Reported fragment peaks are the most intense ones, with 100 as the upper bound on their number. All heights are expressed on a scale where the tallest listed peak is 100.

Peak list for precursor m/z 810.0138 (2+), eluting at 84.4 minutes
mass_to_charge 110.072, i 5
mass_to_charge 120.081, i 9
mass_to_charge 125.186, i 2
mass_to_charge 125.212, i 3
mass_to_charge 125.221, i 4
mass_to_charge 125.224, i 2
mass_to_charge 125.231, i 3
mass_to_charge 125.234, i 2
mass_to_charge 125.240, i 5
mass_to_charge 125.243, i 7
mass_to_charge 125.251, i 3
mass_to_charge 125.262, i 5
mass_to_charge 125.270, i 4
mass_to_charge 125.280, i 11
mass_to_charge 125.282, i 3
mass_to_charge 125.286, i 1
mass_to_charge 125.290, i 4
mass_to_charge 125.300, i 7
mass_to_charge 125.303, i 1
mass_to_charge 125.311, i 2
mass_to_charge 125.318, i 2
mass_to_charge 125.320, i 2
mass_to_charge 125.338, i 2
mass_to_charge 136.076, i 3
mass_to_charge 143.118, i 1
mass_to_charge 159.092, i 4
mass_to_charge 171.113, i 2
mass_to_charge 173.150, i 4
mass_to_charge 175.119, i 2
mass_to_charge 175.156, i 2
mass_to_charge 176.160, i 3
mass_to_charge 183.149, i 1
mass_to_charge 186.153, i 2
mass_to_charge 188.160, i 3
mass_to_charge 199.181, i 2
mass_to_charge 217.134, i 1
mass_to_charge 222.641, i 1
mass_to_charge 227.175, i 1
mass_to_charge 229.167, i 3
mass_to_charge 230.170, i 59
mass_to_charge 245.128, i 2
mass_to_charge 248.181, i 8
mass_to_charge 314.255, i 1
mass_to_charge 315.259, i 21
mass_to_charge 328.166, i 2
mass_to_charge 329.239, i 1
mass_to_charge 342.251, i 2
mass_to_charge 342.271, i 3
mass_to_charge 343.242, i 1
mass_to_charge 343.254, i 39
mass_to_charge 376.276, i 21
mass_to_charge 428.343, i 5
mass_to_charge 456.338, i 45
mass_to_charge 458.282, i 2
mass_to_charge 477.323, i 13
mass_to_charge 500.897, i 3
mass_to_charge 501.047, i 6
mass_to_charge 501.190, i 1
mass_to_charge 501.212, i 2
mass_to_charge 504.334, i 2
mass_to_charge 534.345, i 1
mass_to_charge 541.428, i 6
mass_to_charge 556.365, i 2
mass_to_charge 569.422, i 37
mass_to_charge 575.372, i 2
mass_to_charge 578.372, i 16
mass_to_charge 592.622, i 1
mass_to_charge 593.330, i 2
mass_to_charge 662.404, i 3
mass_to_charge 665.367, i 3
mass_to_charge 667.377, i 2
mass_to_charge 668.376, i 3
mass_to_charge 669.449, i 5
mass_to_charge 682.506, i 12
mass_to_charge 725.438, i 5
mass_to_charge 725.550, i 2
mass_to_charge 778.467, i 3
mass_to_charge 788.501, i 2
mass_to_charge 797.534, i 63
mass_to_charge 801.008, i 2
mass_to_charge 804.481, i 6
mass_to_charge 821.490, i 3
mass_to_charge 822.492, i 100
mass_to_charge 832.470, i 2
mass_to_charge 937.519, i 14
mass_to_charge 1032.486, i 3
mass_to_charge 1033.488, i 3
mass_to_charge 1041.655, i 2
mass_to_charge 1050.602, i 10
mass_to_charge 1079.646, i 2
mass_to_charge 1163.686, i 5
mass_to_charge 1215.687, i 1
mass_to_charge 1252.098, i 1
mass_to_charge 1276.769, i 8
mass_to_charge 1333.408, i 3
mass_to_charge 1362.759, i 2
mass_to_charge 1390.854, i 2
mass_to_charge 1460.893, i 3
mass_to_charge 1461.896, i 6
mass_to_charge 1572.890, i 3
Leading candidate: [TMT6plex]-ILILDPFTTK[TMT6plex]
Estimated confidence: confident
Chemical formula: C72[13C]8H133N13[15N]2O19; Theoretical neutral mass: 1618.0111 Da; Explained intensity: 70%; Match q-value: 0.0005; Neutral mass: 1618.013 Da; Order not shown by the fragments: none
Fragment assignments: 376.276 is y1 | 477.323 is y2 | 578.372 is y3 | 725.438 is y4 | 822.492 is y5 | 937.519 is y6 | 1050.602 is y7 | 1163.686 is y8 | 1276.769 is y9 | 343.254 is b1 | 456.338 is b2 | 569.422 is b3 | 682.506 is b4 | 797.534 is b5 | 1041.655 is b7 | 804.481 is y5-H2O | 315.259 is a1 | 428.343 is a2 | 541.428 is a3 | 801.008 is p-H2O^2 | 199.181 is internal LI-CO | 217.134 is internal PF-CO | 227.175 is internal LI | 245.128 is internal PF | 120.081 is imm F | 230.170 is tag ion
Looks chimeric with: [TMT6plex]-VLGGLWPLFGGELTK[TMT6plex]PER, 3+, precursor 809.81. Ions: 175.119 is y1 | 556.365 is b4 | 669.449 is b5 | 1215.687 is y9 | 1362.759 is y10 | 1572.890 is y12

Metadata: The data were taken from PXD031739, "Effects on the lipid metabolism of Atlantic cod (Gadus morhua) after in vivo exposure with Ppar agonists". Species: Gadus morhua. Sample details: material: liver. Proteolysis: trypsin. Instrument: Q Exactive; fragmentation: HCD.